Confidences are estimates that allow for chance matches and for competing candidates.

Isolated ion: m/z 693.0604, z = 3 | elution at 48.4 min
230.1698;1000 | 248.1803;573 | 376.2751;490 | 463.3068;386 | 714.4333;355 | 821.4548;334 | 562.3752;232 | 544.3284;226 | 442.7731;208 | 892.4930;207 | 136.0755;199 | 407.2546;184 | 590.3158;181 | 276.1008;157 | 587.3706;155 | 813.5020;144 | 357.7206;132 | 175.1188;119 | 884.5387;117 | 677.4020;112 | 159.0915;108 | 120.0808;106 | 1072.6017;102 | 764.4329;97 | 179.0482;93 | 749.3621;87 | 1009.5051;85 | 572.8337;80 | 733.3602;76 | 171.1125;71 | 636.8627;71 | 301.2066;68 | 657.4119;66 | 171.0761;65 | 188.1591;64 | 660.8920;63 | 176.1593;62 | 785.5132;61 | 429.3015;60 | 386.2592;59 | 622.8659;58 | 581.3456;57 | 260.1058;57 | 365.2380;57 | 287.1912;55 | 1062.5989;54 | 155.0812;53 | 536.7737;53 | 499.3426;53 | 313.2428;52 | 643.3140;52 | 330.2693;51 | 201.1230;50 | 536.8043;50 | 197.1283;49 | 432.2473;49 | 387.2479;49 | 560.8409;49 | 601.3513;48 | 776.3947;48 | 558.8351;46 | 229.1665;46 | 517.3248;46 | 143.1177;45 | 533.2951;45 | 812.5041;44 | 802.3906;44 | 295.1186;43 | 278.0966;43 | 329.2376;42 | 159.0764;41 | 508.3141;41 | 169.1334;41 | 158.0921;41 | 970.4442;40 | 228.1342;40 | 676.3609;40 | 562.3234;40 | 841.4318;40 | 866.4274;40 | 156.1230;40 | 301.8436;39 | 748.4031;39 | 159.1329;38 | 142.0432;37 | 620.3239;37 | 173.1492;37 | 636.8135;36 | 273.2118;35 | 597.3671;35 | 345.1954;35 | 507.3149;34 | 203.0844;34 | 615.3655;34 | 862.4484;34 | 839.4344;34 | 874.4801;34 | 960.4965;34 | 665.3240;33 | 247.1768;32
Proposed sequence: K[TMT6plex]ADIGVAMGIAGSDVSK[TMT6plex], fairly high; alternatively [TMT6plex]-KADIGVAMGIAGSDVSK[TMT6plex], very low
PTMs: a TMT 6/10/11-plex tag on K1 and a TMT 6/10/11-plex tag on K17 | Calculated mass: 2076.1655 Da | Explained intensity: 49% | Bonds covered: 15 of 16 | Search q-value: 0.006
Fragment ions (top candidate):
- internal GVA, 228.1342
- intact tag, 230.1698
- internal AMG, 260.1058
- a1, 330.2693
- b5^2, 357.7206
- y1, 376.2751
- b6^2, 407.2546
- b2, 429.3015
- b7^2, 442.7731
- y2, 463.3068
- b9^2, 536.8043
- b3, 544.3284
- y3, 562.3752
- b4, 657.4119
- y4, 677.4020
- b5, 714.4333
- y5, 764.4329
- b6, 813.5020
- y6, 821.4548
- y7-H2O, 874.4801
- b7, 884.5387
- y7, 892.4930
- y9, 1062.5989
- b9, 1072.6017

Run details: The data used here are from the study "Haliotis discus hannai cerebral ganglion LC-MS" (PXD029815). The sample was obtained from Haliotis discus hannai. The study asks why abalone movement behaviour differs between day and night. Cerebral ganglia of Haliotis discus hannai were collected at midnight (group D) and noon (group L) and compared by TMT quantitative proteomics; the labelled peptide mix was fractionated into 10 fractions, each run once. Sample details: run type: fraction series; material: cerebral ganglion; time of day: 00:00 (group D) and 12:00 (group L) mixed in TMT set. Protease: trypsin. Peptides were fragmented with HCD and the spectra were recorded on LTQ FT.